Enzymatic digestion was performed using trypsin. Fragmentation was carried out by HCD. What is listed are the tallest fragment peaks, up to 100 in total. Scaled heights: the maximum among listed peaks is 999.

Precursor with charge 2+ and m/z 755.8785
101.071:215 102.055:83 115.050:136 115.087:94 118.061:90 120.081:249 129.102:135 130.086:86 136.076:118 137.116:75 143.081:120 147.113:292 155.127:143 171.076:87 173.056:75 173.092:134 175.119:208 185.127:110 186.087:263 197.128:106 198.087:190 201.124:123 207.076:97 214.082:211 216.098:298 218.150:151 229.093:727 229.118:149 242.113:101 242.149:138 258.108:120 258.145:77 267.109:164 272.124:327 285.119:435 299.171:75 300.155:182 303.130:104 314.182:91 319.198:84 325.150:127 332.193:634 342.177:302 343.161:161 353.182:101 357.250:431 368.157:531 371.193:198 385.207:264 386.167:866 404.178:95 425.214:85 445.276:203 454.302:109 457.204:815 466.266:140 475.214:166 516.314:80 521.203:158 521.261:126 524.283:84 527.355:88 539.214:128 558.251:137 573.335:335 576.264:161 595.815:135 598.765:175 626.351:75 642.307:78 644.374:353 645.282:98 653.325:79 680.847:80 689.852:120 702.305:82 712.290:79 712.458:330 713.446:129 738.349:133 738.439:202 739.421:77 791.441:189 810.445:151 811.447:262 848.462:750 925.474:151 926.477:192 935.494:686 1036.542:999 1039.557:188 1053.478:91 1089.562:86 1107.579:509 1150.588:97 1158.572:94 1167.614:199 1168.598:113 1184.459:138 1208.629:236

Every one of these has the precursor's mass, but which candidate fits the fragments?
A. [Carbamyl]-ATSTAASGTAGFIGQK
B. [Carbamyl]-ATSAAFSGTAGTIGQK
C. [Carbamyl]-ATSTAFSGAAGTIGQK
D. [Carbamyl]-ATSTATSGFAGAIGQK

It is D, [Carbamyl]-ATSTATSGFAGAIGQK.

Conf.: 99%
What each peak is: 147.113 [y_1], 332.193 [y_3], 445.276 [y_4], 516.314 [y_5], 573.335 [y_6], 644.374 [y_7], 791.441 [y_8], 848.462 [y_9], 935.494 [y_10], 1036.542 [y_11], 1107.579 [y_12], 1208.629 [y_13], 115.050 [b_1], 216.098 [b_2], 303.130 [b_3], 404.178 [b_4], 475.214 [b_5], 576.264 [b_6], 129.102 [y_1-H2O], 130.086 [y_1-NH3], 258.145 [y_2-NH3], 314.182 [y_3-H2O], 1089.562 [y_12-H2O], 595.815 [y_13-H2O++], 689.852 [y_15-H2O++], 198.087 [b_2-H2O], 285.119 [b_3-H2O], 386.167 [b_4-H2O], 457.204 [b_5-H2O], 558.251 [b_6-H2O], 645.282 [b_7-H2O], 702.305 [b_8-H2O], 173.092 [int(TA)], 185.127 [int(AI)], 186.087 [int(GQ)], 242.149 [int(GAI)], 299.171 [int(IGQ)], 101.071 [immonium Q], 120.081 [immonium F]